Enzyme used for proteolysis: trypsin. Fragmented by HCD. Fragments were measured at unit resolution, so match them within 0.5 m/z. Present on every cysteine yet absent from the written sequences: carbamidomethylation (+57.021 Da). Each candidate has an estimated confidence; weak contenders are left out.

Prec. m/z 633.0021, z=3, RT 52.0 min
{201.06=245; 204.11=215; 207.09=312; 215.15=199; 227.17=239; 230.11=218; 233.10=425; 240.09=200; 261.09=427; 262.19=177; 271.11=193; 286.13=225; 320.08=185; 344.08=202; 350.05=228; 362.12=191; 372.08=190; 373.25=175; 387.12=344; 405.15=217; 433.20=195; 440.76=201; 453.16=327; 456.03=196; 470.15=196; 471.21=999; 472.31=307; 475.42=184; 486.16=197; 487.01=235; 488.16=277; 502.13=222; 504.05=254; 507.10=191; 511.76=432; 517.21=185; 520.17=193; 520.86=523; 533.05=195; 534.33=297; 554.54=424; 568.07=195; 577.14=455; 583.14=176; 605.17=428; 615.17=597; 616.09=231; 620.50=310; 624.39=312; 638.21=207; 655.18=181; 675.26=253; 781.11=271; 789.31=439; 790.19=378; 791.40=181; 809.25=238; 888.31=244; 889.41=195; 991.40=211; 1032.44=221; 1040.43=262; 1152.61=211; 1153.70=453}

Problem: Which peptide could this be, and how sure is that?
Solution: M[Oxidation]LTYIGNVTVNGFPGIGK [99%]

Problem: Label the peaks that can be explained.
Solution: 204.11: y2, 233.10: a2, 261.09: b2, 344.08: b3-H2O, 362.12: b3, 453.16: y5-H2O, 471.21: y5, 472.31: y5 iso1, 507.10: b4-H2O, 554.54: b10++, 638.21: b5, 675.26: y7, 789.31: y8, 809.25: b7, 888.31: y9, 991.40: b9-H2O

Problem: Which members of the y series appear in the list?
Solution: y2, y5, y7, y8 and y9.

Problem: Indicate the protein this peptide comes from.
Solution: Pyruvate carboxylase (pyc, Q9KWU4), residues 471 to 488.

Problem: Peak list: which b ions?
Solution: b2, b3, b5, b7 and b10.

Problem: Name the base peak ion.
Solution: The peak at m/z 471.21 is y5: the last 5 residues (PGIGK), charge 1+.